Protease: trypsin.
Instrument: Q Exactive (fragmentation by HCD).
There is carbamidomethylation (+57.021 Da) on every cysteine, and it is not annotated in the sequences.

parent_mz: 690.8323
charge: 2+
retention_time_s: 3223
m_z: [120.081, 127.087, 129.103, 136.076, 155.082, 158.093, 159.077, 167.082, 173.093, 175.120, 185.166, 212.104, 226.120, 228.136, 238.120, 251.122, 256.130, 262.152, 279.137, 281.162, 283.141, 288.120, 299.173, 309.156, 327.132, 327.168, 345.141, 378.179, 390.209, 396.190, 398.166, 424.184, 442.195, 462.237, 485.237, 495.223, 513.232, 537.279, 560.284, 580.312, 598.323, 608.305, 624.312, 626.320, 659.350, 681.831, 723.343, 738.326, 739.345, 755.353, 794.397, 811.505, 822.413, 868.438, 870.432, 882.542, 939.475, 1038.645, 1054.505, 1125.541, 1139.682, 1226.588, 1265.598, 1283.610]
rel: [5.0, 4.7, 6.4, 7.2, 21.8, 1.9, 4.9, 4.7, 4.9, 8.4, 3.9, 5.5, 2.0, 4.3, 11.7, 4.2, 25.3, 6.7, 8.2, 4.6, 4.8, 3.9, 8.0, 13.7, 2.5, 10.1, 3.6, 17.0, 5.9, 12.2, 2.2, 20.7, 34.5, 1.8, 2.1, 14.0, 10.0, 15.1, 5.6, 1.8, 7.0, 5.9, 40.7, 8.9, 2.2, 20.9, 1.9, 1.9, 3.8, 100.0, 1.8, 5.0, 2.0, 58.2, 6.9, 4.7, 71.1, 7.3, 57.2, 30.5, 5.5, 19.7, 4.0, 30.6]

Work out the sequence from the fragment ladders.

The precursor, m/z 690.8323 with charge state 2+, has neutral mass 1379.650 Da.

From the C-terminus, the y series, with water plus one proton (19.018) as its origin:
y1 175.120: +156.102 = R
y2 262.152: +87.032 = S
y3 390.209: +128.057 = Q
y4 537.279: +147.070 = F
y5 624.312: +87.033 = S
y6 755.353: +131.041 = M
y7 868.438: +113.085 = L/I
y8 939.475: +71.037 = A
y9 1054.505: +115.030 = D
y10 1125.541: +71.036 = A
y11 1226.588: +101.047 = T
y12 1283.610: +57.022 = G
Subtract the last y ion from the whole peptide (MH+): 97.05 = P

b ladder as read from the N-terminus, with a proton (1.007) as the base:
b2 155.082: +154.075 = a gap consistent with G + P
b3 256.130: +101.048 = T
b4 327.168: +71.038 = A
b5 442.195: +115.027 = D
b6 513.232: +71.037 = A
b7 626.320: +113.088 = L/I

Peptide: PGTADAIMSFQSR | calculated mass: 1379.650 Da. Telling L from I takes more than these masses.

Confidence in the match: almost certain
Ion assignments: 175.120 = y1; 262.152 = y2; 390.209 = y3; 537.279 = y4; 624.312 = y5; 755.353 = y6; 378.179 = y6++; 868.438 = y7; 939.475 = y8; 1054.505 = y9; 1125.541 = y10; 1226.588 = y11; 1283.610 = y12; 155.082 = b2; 256.130 = b3; 327.168 = b4; 442.195 = b5; 513.232 = b6; 626.320 = b7; 158.093 = y1-NH3; 738.326 = y6-NH3; 1265.598 = y12-H2O; 238.120 = b3-H2O; 309.156 = b4-H2O; 424.184 = b5-H2O; 495.223 = b6-H2O; 608.305 = b7-H2O; 739.345 = b8-H2O; 127.087 = a2; 228.136 = a3; 299.173 = a4; 485.237 = a6; 598.323 = a7; 681.831 = prec-H2O++; 159.077 = int. GT; 173.093 = int. TA; 288.120 = int. TAD; 345.141 = int. GTAD; 120.081 = imm(F)